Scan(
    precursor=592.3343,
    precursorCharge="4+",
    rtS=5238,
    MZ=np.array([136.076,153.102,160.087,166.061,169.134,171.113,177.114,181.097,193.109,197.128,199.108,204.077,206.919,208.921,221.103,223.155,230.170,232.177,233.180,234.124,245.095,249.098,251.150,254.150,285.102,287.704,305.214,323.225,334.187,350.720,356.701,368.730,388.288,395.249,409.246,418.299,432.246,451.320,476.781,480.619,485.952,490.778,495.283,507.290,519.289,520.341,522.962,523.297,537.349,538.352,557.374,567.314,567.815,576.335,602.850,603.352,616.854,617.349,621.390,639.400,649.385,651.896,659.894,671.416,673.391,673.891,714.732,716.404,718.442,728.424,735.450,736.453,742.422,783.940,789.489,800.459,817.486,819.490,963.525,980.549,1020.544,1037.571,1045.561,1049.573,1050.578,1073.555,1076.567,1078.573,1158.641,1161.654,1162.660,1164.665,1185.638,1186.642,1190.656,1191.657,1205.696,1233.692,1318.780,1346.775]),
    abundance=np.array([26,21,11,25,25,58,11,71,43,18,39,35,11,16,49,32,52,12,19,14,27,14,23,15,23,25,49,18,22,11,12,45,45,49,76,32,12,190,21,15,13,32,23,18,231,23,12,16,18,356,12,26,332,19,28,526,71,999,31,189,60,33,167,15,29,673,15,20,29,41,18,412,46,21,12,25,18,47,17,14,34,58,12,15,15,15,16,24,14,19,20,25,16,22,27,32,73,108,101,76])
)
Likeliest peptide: [TMTpro]-LRNEYGPVLHM[Oxidation]PTSK[TMTpro] (confidence 99%)
Mods: a TMTpro tag on the N-terminus, oxidation on M11 and a TMTpro tag on K15
Elemental formula: C93[13C]14H174N24[15N]4O29S
Mass error: +0.3 ppm
Matched intensity: 73%
Backbone bonds with an ion: 13 of 14
Protein match: Pleiotropic regulator 1 (Plrg1, Q922V4)
Species: Mus musculus
Neutral mass: 2365.308 Da
Stretches of unproven order: N3-E4
Peak identities: y1+ 451.320; y2+ 538.352; y3+ 639.400; y4+ 736.453; y4++ 368.730; y6+ 1020.544; y7++ 567.314; y8++ 616.854; b1+ 418.299; b2++ 287.704; b4+ 817.486; b4++ 409.246; b5+ 980.549; b5++ 490.778; b6+ 1037.571; b6++ 519.289; b7++ 567.815; b8+ 1233.692; b8++ 617.349; b9+ 1346.775; b9++ 673.891; b10++ 742.422; b10+++ 495.283; y2-H2O+ 520.341; y3-H2O+ 621.390; y4-H2O+ 718.442; y5-CH4SO+ 819.490; b2-NH3+ 557.374; b3-NH3+ 671.416; b4-NH3+ 800.459; b5-NH3+ 963.525; a4+ 789.489; a8+ 1205.696; a9+ 1318.780; prec-CH4SO++++ 576.335; int. PV-CO 169.134; int. PT-CO 171.113; int. PT-H2O 181.097; int. PV 197.128; int. PT 199.108; int. LH-CO 223.155; int. M[Oxidation]P 245.095; int. LH 251.150; int. GPV 254.150; int. HM[Oxidation] 285.102; imm Y 136.076; tag ion 305.214

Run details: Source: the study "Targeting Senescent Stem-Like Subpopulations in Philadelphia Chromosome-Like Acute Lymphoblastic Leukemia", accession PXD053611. The sample analysed here came from Mus musculus. Recorded for this sample: run type: fraction series; material: leukemia cells from xenograft; health: CRLF2-rearranged Ph-like B-cell acute lymphoblastic leukemia; treatment: ruxolitinib in vivo; extract: TiO2 phosphopeptide enrichment; mixed channels: ruxolitinib 0, 3, 7, 28, 56 days in two xenograft models; fraction: 19. The enzyme used for digestion was trypsin. The spectra come from Q Exactive HF, and fragmentation was by HCD.